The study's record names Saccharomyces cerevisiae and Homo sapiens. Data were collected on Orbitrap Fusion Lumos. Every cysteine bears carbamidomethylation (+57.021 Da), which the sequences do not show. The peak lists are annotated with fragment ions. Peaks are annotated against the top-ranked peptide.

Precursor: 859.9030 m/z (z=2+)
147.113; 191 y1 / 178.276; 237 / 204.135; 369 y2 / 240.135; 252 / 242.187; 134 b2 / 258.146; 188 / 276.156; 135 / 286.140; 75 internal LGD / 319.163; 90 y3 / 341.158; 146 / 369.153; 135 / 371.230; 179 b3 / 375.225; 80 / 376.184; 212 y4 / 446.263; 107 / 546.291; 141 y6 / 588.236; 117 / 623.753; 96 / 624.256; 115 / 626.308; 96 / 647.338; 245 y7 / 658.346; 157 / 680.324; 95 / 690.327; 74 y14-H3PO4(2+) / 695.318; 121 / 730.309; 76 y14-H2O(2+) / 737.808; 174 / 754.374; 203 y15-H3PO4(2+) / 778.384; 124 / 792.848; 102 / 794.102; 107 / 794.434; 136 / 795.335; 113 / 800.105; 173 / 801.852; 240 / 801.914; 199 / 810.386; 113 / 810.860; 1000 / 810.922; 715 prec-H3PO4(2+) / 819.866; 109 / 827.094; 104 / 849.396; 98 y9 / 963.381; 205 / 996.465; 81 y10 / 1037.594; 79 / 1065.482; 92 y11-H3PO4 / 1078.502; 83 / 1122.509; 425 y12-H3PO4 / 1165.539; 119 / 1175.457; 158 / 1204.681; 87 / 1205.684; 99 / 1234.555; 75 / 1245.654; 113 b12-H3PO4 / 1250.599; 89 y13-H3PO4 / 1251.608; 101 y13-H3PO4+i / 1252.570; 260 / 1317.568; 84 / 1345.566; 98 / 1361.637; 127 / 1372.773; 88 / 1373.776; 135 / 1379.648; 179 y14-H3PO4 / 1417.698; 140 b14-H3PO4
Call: IKEKGS[+79.9663]FSDTGLGDGK, very strong, 98%
Mods: phosphorylation on S6
Share of listed intensity explained: 38%
Residues whose order the peaks leave open: I1-K2, K4-S6, S8-D9, G11-L12